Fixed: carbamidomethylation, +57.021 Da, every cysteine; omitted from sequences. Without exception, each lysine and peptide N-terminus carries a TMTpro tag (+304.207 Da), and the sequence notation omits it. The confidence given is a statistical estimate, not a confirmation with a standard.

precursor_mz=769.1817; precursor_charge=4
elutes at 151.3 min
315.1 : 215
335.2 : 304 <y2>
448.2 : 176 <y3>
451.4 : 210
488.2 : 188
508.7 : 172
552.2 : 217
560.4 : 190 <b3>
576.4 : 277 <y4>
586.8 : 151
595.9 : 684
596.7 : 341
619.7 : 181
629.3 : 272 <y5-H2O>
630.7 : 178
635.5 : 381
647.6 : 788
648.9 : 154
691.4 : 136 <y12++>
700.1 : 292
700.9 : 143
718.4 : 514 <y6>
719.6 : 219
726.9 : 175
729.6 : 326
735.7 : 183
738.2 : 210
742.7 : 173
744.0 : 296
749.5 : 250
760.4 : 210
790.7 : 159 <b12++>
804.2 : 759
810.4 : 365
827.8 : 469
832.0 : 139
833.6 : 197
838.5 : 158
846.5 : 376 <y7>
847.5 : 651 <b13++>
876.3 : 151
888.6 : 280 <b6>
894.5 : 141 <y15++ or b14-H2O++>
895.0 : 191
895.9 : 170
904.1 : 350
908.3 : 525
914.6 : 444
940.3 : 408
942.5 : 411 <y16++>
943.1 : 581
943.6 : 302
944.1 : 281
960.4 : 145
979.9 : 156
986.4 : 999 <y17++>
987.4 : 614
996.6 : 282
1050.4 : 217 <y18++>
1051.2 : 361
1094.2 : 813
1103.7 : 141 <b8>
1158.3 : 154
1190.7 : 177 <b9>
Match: IAASLQSQSPEYLLPVLIQAAQLCR [99%]
Elemental formula: C131[13C]7H230N34[15N]2O40S | Monoisotopic mass: 3072.6966 Da | Share of listed intensity explained: 27% | Backbone bonds with an ion: 12 of 24 | Protein match: Signal recognition particle subunit SRP72 (Srp72, F8VQC1) | Taxon: Mus musculus | Observed mass: 3072.698 Da

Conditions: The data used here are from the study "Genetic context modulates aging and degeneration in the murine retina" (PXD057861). The sample was prepared from Mus musculus. Conditions of this sample: material: retina; mixed conditions: nine mouse strains at 4, 12 and 18 months, both sexes, plus pooled carrier channel. Digested with trypsin. Setup: Orbitrap Eclipse, CID. Fragments were measured at unit resolution, so match them within 0.5 m/z.